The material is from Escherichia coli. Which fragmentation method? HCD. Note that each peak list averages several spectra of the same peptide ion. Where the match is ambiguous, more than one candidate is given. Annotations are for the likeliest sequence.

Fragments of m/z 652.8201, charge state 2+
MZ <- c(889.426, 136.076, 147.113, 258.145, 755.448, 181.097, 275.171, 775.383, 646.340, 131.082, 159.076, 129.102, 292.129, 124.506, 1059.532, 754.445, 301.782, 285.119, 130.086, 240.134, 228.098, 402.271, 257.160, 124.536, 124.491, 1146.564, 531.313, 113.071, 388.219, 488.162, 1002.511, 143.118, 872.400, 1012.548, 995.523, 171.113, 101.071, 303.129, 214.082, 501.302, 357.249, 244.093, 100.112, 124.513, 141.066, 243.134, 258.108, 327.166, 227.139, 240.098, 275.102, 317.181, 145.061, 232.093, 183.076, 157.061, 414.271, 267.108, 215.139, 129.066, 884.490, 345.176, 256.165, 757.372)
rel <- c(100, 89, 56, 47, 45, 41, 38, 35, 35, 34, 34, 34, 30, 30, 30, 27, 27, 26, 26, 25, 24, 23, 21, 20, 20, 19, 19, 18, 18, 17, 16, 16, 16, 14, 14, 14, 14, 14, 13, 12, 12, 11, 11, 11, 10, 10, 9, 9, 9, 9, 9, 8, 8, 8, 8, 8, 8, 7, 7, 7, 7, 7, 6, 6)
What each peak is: 101.071 = immonium Q | 129.102 = y1-H2O+ | 130.086 = y1-NH3+ | 131.082 = a2+ | 141.066 = b2-H2O+ | 143.118 = internal-GL-CO | 145.061 = internal-SG | 147.113 = y1+ | 159.076 = b2+ | 171.113 = internal-GL | 214.082 = internal-SSG-H2O | 228.098 = b3-H2O+ | 232.093 = internal-SSG | 244.093 = internal-NE | 256.165 = internal-I[Methyl]Q | 257.160 = y2-H2O+ | 258.145 = y2-NH3+ | 275.171 = y2+ | 285.119 = b4-H2O+ | 303.129 = b4+ | 345.176 = internal-SSGL | 402.271 = y3+ | 488.162 = internal-NEDE | 531.313 = y4+ | 646.340 = y5+ | 757.372 = y6-H2O+ | 775.383 = y6+ | 872.400 = y7-NH3+ | 889.426 = y7+ | 1002.511 = y8+ | 1059.532 = y9+ | 1146.564 = y10+
Interpretation: ASSGLNEDEI[Methyl]QK - confident
Chemical formula: C53H89N15O23 | Bond coverage: 10 of 11 | Organism: Escherichia coli | Stretches of unproven order: A1-S2